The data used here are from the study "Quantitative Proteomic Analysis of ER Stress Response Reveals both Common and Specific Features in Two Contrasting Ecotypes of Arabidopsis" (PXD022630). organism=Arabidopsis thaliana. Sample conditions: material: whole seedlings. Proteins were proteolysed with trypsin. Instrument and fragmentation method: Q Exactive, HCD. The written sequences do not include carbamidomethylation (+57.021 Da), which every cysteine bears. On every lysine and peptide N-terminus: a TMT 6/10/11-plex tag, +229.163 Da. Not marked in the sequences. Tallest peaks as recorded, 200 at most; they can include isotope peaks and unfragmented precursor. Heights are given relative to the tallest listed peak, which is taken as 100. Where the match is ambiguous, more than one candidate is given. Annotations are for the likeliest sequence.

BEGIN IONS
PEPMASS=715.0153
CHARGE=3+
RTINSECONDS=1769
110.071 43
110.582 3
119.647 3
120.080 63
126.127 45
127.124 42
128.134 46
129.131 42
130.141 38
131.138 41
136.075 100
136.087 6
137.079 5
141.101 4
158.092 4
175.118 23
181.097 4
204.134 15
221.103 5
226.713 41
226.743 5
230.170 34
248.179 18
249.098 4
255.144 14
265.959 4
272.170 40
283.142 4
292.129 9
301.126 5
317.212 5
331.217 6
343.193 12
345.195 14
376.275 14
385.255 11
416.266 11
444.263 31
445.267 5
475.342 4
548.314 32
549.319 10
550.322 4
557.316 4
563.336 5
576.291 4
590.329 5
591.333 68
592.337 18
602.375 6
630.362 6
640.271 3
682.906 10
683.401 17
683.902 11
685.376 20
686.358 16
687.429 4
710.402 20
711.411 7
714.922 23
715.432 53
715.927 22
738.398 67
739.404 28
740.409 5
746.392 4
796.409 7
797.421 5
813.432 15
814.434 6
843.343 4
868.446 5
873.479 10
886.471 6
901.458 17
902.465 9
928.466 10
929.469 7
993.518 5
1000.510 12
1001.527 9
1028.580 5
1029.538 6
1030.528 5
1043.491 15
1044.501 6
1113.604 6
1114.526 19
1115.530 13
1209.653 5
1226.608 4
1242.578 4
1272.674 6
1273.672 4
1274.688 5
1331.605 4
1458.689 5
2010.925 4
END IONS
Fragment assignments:
y1 +R	175.118
y2 +P	272.170
y3 +I	385.255
y4 +Y	548.314
y5 +H	685.376
y5(2+)	343.193
y6 +Q	813.432
y7 +D	928.466
y8 +D	1043.491
y9 +A	1114.526
y10 +Q	1242.578
b1 +D	345.195
b2 +V	444.263
b3 +F	591.333
b4 +F	738.398
b5 +Y	901.458
b6 +Q	1029.538
b10	1458.689
y1-NH3	158.092
y2-NH3	255.144
y6-NH3	796.409
a2	416.266
a3	563.336
a4	710.402
a5	873.479
a6	1001.527
int YQ	292.129
int HY	301.126
imm H	110.071
imm F	120.080
imm Y	136.075
whole tag	230.170
tag reporter	126.127
tag reporter	127.124
tag reporter	128.134
tag reporter	129.131
tag reporter	130.141
tag reporter	131.138
imm Y 13C	137.079
b2 13C	445.267
y4 13C	549.319
y4 13C2	550.322
b3 13C	592.337
a4 13C	711.411
b4 13C	739.404
b4 13C2	740.409
y6-NH3 13C	797.421
y6 13C	814.434
b5 13C	902.465
y7 13C	929.469
b6 13C	1030.528
y8 13C	1044.501
y9 13C	1115.530
Match: DVFFYQADDQHYIPR
Confidence: high
Modified residues: only the fixed ones
Elemental formula: C97[13C]4H140N23[15N]O28
Monoisotopic mass: 2142.0373 Da
Bonds covered: 14 of 14
Observed mass: 2142.024 Da
Residues whose order the peaks leave open: none